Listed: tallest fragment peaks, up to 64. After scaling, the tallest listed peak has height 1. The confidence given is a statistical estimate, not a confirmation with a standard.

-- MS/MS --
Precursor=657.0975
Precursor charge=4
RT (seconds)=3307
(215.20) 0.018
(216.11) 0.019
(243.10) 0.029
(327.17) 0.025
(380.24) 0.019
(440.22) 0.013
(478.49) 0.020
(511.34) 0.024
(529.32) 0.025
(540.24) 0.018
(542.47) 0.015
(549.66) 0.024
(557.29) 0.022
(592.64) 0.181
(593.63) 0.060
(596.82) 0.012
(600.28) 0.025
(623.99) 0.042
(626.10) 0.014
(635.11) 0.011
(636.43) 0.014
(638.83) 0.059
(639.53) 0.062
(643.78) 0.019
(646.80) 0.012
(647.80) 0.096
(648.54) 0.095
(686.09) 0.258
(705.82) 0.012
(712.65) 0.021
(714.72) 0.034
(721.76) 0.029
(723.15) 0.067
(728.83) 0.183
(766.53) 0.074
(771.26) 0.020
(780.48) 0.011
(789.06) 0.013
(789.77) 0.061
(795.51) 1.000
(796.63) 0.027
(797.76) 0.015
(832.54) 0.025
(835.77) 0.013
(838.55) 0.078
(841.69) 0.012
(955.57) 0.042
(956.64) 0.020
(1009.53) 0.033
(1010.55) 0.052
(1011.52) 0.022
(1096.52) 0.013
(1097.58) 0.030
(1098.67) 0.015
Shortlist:
1) LESLQGEAEKLQDTKPEEAQIIR (99%)
Theoretical neutral mass: 2624.3657 Da
Precursor error: -1.8 ppm
Cleavages seen: 6 of 22
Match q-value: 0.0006
Fragment matches: {"b2": 243.10, "y8²⁺": 478.49, "y4-H2O": 511.34, "y4": 529.32, "y10²⁺": 592.64, "y18³⁺": 686.09, "y19³⁺": 728.83, "y21³⁺": 795.51, "y8": 955.57, "y8 M+1": 956.64}

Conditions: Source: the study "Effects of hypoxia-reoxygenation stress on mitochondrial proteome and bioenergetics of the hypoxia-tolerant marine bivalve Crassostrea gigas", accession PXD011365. This sample is of Magallana gigas origin. The sample: material: gill mitochondria. Cleaved with trypsin. How were the ions fragmented? By CID. Low-resolution MS/MS; allow 0.5 m/z on fragment masses.